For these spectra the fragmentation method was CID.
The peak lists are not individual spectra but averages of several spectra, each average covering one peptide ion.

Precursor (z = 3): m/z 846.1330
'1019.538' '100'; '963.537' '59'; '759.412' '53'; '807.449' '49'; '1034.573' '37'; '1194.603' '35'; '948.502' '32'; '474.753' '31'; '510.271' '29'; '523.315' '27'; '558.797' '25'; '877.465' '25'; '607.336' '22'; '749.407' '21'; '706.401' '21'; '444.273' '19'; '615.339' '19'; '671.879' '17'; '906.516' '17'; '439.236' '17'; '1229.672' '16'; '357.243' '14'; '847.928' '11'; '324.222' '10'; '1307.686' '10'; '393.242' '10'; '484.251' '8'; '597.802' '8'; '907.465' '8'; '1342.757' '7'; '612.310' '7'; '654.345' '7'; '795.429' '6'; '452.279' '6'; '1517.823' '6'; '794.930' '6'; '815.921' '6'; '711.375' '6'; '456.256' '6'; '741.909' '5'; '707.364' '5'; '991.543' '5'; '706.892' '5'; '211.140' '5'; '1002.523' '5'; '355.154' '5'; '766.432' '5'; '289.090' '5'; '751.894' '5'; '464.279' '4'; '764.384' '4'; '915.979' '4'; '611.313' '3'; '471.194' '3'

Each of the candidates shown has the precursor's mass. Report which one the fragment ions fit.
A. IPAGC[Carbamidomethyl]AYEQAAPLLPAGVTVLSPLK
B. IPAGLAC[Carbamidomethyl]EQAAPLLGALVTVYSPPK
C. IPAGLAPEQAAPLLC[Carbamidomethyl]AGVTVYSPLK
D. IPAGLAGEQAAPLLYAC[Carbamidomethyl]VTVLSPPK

Chosen: C (IPAGLAPEQAAPLLC[Carbamidomethyl]AGVTVYSPLK).

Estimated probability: 95%
Runners-up: PIAGLAPEQAAPLLC[Carbamidomethyl]AGVTVYSPLK (prob. 5%)
Explained peaks (best match):
- b2, 211.140
- C[Carbamidomethyl]AG internal, 289.090
- PLL internal, 324.222
- PEQ internal, 355.154
- y3, 357.243
- y4, 444.273
- b5, 452.279
- PLLC[Carbamidomethyl] internal, 484.251
- b6, 523.315
- y11++, 597.802
- y5, 607.336
- PLLC[Carbamidomethyl]AG internal, 612.310
- y12++, 654.345
- y6, 706.401
- b8, 749.407
- y14++, 759.412
- y15++, 794.930
- y15++ iso1, 795.429
- y7, 807.449
- b9, 877.465
- y8, 906.516
- b10, 948.502
- y9, 963.537
- a11, 991.543
- b11, 1019.538
- y10, 1034.573
- y11, 1194.603
- b13, 1229.672
- y12, 1307.686
- b14, 1342.757
- y14, 1517.823